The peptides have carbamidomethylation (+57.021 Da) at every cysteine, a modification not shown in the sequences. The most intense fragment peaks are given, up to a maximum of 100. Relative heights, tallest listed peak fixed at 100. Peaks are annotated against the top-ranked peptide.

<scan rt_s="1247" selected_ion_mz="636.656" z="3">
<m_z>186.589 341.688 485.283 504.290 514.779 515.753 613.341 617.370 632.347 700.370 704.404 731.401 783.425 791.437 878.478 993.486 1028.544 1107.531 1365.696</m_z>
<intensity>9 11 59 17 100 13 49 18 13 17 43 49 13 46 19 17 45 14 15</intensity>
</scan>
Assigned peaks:
ion	m/z
b7-H2O 2+	341.688
b5	485.283
y3	504.290
b10 2+	515.753
b6	613.341
y4	617.370
b7	700.370
y5	704.404
b8-H2O	783.425
y6	791.437
y7	878.478
y8	993.486
y9	1107.531
Peptide candidates: {"RAGTVQSTNDSSSLSK[+114.0429]R": "99%"}
Molecular formula: C74H130N28O31
Bonds covered: 10 of 16
Protein match: tRNA wybutosine-synthesizing protein 4 (Lcmt2, Q8BYR1)
Protein positions: 9-25
Taxon: Mus musculus
Stretches of unproven order: R1-V5, S15-R17

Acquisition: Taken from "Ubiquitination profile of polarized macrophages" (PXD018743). organism=Mus musculus. Experimental condition: material: macrophages; treatment: interleukin-4; extract: K-ε-GG ubiquitin remnant peptide enrichment. The peptides come from proteins digested with trypsin. The mass spectrometer used was Q Exactive, with HCD as the fragmentation method.